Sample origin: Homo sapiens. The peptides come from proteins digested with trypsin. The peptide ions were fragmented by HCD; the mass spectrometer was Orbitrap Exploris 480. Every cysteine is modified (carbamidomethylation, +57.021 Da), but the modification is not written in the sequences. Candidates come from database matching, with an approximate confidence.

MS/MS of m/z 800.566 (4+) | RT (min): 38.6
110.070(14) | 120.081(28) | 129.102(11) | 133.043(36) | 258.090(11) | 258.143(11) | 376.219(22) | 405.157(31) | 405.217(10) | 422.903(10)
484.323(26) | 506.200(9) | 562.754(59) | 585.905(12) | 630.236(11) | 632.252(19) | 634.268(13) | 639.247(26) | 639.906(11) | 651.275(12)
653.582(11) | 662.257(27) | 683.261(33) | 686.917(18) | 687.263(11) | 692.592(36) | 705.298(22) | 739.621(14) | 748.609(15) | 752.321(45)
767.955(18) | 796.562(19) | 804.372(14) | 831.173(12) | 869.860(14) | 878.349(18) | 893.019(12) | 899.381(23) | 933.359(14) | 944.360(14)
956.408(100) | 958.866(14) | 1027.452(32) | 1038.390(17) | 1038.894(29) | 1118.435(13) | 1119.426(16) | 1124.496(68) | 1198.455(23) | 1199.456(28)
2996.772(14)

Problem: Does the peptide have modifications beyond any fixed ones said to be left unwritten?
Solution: Modifications to report: none.

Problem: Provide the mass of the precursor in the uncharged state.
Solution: Applying (m/z − 1.00728) × 4 yields 3198.235 Da.

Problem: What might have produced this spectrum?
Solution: CPFTQAVCCEDHIHCCPAGFTCDTQK
Reliability: 99%

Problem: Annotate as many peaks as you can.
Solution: 376.219 = y3; 651.275 = y5; 752.321 = y6; 899.381 = y7; 956.408 = y8; 1027.452 = y9; 1124.496 = y10; 562.754 = y10²⁺; 1118.435 = y18²⁺; 1198.455 = y19²⁺; 258.090 = b2; 405.157 = b3; 506.200 = b4; 634.268 = b5; 705.298 = b6; 804.372 = b7; 878.349 = b14²⁺; 585.905 = b14³⁺; 639.247 = b15³⁺; 1038.390 = b16²⁺; 692.592 = b16³⁺; 748.609 = b18³⁺; 129.102 = y1-H2O; 258.143 = y2-NH3; 133.043 = a1; 110.070 = immonium H; 120.081 = immonium F; 1038.894 = b16²⁺ isotope

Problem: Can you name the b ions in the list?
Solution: b2, b3, b4, b5, b6, b7, b14, b15, b16 and b18.

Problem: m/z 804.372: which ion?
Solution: It is b7 at m/z 804.372: the first 7 residues (CPFTQAV), charge 1+.

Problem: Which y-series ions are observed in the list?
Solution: y3, y5, y6, y7, y8, y9, y10, y18 and y19.